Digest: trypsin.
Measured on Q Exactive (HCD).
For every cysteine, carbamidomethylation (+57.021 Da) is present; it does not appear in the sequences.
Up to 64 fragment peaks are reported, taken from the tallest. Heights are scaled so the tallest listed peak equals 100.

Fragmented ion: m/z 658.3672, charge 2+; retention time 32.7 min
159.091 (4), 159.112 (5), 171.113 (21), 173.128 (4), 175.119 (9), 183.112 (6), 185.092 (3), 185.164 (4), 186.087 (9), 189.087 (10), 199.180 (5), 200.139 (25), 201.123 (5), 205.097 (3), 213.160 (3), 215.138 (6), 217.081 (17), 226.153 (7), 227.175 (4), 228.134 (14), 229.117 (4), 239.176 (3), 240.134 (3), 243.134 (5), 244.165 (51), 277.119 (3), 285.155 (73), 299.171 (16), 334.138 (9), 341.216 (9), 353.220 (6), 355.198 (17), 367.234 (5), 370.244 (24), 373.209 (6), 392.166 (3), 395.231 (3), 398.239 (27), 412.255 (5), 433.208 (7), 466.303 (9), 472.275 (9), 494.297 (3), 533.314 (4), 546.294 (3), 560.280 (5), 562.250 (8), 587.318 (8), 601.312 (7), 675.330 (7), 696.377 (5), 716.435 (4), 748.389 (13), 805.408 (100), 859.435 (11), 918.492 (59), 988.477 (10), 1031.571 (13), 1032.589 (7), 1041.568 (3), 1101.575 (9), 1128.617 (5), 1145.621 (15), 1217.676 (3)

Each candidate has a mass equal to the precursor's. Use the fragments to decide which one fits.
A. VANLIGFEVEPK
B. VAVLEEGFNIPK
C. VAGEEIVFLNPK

Answer: A (VANLIGFEVEPK). Matched b and y ions per candidate: 12 for A, 3 for B and 4 for C.

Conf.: 99%
Peaks accounted for: 805.408: y7, 285.155: b3, 918.492: y8, 244.165: y2, 398.239: b4, 200.139: NL-CO internal, 370.244: a4, 171.113: b2, 355.198: y3-H2O, 299.171: ANL internal, 1145.621: y10, 228.134: NL internal, 1031.571: y9, 748.389: y6, 186.087: AN internal, 472.275: y4, 341.216: NLI internal, 334.138: GFE internal, 601.312: y5, 433.208: GFEV internal, 226.153: y2-H2O, 373.209: y3, 201.123: EV-CO internal, 199.180: LI-CO internal, 412.255: ANLI internal, 227.175: LI internal, 229.117: EV internal, 205.097: GF internal, 494.297: b5-NH3, 277.119: FE internal
Likely also present: SEIEYYAMLAK, 2+, precursor 659.32. Ions: 217.081: b2, 533.314: y5, 696.377: y6, 859.435: y7, 988.477: y8